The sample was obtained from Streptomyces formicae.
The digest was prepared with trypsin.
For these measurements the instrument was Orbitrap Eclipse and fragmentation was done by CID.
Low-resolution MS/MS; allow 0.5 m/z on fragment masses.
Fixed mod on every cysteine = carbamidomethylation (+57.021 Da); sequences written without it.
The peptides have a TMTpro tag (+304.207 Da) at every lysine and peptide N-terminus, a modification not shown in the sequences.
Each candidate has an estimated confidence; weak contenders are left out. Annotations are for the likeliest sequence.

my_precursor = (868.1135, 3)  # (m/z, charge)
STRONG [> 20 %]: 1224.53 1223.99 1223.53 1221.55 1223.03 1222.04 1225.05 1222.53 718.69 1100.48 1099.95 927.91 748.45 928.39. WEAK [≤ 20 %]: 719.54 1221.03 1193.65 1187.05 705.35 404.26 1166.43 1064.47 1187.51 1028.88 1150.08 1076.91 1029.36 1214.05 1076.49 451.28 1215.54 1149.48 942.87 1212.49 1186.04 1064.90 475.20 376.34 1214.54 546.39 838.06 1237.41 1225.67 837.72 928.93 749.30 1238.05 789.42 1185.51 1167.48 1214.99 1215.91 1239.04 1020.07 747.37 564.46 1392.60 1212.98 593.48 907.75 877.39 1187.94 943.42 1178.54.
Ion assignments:
m/z 451.28: y1+ +K
m/z 564.46: y2+ +L
m/z 789.42: y5+ +APG
m/z 1193.65: y8+ +PFC
m/z 927.91: y13++
m/z 1028.88: y15++ +SD
m/z 1064.47: y16++ +A
m/z 1100.48: y17++ +A
m/z 404.26: b1+ +V
m/z 748.45: b5+
m/z 877.39: b6+ +E
m/z 1166.43: b8+ +CE
m/z 705.35: b10++ +SR
m/z 942.87: b14++
m/z 1076.91: b17++ +PGL
m/z 1392.60: b10-NH3+
m/z 376.34: a1+
m/z 718.69: y10++ or y4+
m/z 749.30: b5+ isotope
m/z 1167.48: b8+ isotope
Interpretation: VAASDECESRPFCAPGLK
P(correct): 0.99
Mass error: +0.4 ppm | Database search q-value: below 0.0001 | Protein's organism: Streptomyces formicae | Measured neutral mass: 2601.319 Da